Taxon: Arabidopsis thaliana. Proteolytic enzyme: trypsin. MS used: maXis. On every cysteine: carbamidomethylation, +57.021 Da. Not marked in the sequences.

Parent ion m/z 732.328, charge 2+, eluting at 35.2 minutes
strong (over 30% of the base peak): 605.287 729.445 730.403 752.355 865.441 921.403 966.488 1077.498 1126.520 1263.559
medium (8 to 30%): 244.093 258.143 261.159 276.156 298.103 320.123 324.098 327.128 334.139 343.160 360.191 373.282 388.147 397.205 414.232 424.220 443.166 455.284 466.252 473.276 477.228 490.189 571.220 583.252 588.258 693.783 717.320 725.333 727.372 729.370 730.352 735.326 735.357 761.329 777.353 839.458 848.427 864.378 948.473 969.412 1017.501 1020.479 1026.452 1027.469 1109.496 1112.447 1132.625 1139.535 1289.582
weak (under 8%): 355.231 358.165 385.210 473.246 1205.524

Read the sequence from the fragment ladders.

In neutral form, the 2+ precursor at m/z 732.328 has a mass of 1462.641 Da.

y ions read from the C-terminal end; the starting point is water plus a proton (19.018):
y2 276.156: +257.138 = a gap, perhaps E + K, or R + T
y4 477.228: +201.072 = a gap, perhaps N + S
y5 605.287: +128.059 = Q
y6 752.355: +147.068 = F
y7 865.441: +113.086 = L/I
y8 966.488: +101.047 = T
y9 1126.520: +160.032 = C(+57.02)
y10 1289.582: +163.062 = Y
Taking the last y ion from MH+ leaves 174.07 = possibly S + S

Sequence with mass gaps: (174.07 Da)YCTLFQ(201.072 Da)(257.138 Da). Leu and Ile weigh the same, so both are written L.

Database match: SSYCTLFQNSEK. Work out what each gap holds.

SS accounts for the 174.07 gap (calc. 174.064).
NS accounts for the 201.072 gap (calc. 201.075).
EK accounts for the 257.138 gap (calc. 257.138).
Peptide mass: 1462.640 Da (calculated).

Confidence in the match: almost certain
Identified fragments:
y(2)	276.156
y(4)	477.228
y(5)	605.287
y(6)	752.355
y(7)	865.441
y(8)	966.488
y(9)	1126.520
y(10)	1289.582
y(2)-H2O	258.143
y(5)-NH3	588.258
y(6)-NH3	735.326
y(7)-H2O(2+)	424.220
y(8)-H2O	948.473
y(9)-NH3	1109.496
b(3)-H2O	320.123
b(8)-H2O	969.412